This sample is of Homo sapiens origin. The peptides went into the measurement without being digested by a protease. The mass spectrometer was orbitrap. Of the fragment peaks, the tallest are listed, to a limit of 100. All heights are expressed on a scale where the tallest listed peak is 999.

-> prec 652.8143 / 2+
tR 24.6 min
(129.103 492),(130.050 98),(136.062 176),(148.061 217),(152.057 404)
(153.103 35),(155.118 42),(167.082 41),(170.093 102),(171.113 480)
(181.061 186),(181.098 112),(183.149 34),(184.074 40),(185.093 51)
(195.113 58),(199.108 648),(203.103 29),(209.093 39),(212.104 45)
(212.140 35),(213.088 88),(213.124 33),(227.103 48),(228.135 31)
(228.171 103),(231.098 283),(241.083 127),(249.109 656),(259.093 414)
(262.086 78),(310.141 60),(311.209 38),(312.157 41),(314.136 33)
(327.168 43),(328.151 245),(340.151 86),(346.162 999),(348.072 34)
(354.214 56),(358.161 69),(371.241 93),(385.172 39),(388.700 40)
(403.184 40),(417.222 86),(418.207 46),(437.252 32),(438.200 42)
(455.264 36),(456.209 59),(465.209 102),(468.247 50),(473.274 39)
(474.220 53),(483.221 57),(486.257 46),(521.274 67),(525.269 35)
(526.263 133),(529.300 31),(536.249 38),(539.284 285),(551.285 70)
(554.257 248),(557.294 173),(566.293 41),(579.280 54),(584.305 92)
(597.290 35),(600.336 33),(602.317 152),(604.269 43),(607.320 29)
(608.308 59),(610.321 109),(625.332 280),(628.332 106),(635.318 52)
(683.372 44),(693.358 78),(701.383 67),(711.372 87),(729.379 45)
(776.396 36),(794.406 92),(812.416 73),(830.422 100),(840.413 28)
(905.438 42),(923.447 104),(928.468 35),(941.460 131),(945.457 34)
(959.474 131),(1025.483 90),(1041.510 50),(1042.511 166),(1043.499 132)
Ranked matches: {"EEVKAATTEPTE": 0.99}
Mods: none | Molecular formula: C54H89N13O24 | Error: -0.2 ppm | Bond coverage: 10 of 11 | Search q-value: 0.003 | Source protein: Bcl-2-like protein 13 (BCL2L13, Q9BXK5) | Taxon: Homo sapiens | Precursor neutral mass: 1303.614 Da | Residues the ladder does not order: none
Assigned peaks: 130.050 (y1-H2O) | 148.061 (y1) | 231.098 (a2) | 241.083 (b2-H2O) | 249.109 (y2) | 259.093 (b2) | 328.151 (y3-H2O) | 340.151 (b3-H2O) | 346.162 (y3) | 358.161 (b3) | 403.184 (internal ATTE) | 468.247 (b4-H2O) | 486.257 (b4) | 529.300 (a5) | 539.284 (b5-H2O) | 557.294 (b5) | 600.336 (a6) | 610.321 (b6-H2O) | 628.332 (b6) | 701.383 (a7) | 711.372 (b7-H2O) | 729.379 (b7) | 812.416 (b8-H2O) | 830.422 (b8) | 941.460 (b9-H2O) | 959.474 (b9)